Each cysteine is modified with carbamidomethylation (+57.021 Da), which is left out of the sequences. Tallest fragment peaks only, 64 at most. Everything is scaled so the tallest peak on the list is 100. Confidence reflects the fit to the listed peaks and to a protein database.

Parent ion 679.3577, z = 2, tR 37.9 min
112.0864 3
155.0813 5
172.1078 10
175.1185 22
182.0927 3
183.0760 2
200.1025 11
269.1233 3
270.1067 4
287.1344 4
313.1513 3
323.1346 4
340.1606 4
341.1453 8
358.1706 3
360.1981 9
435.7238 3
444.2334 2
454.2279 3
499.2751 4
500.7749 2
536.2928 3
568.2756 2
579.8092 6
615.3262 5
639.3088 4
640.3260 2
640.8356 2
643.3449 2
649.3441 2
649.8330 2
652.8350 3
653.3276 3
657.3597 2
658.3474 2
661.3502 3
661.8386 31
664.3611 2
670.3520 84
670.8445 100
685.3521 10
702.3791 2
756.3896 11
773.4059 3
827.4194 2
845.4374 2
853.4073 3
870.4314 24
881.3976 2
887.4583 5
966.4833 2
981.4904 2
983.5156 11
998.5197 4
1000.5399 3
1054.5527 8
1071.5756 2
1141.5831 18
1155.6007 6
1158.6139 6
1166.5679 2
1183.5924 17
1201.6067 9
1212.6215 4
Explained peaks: y1 at 175.12; y3 at 360.20; y5 at 702.38; y7 at 887.46; y7 2+ at 444.23; y8 at 1000.54; y8 2+ at 500.77; y9 at 1071.58; y9 2+ at 536.29; y10 at 1158.61; y10 2+ at 579.81; y11 2+ at 615.33; b2 at 200.10; b3 at 287.13; b4 at 358.17; b9 at 998.52; b11 at 1183.59; y4-NH3 at 499.28; y5-NH3 at 685.35; y6-NH3 at 756.39; y7-NH3 at 870.43; y7-NH3 2+ at 435.72; y8-NH3 at 983.52; y9-NH3 at 1054.55; y10-NH3 at 1141.58; y11-NH3 at 1212.62; b2-H2O at 182.09; b2-NH3 at 183.08; b3-H2O at 269.12; b3-NH3 at 270.11; b4-H2O at 340.16; b4-NH3 at 341.15; b5-NH3 at 454.23; b6-NH3 at 568.28; b7-NH3 at 639.31; b9-NH3 at 981.49; b11-NH3 at 1166.57; a2 at 172.11; a11 at 1155.60; parent-H2O 2+ at 670.35; parent-NH3 2+ at 670.84; immonium R-NH3 at 112.09
First choice: QASALNAWRGQR (confidence 0.99)
Modified residues: none | Elemental formula: C57H92N22O17 | Mass error: -0.2 ppm | Intensity explained: 83% | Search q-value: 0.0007 | Cleavage: one end was not made by the enzyme

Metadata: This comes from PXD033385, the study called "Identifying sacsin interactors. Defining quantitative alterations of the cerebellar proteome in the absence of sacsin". The study's record names Homo sapiens and Mus musculus. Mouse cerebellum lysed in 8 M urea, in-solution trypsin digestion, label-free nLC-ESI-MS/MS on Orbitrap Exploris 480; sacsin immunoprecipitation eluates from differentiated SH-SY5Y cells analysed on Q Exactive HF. The peptides result from digestion with trypsin. Dissociation method: HCD.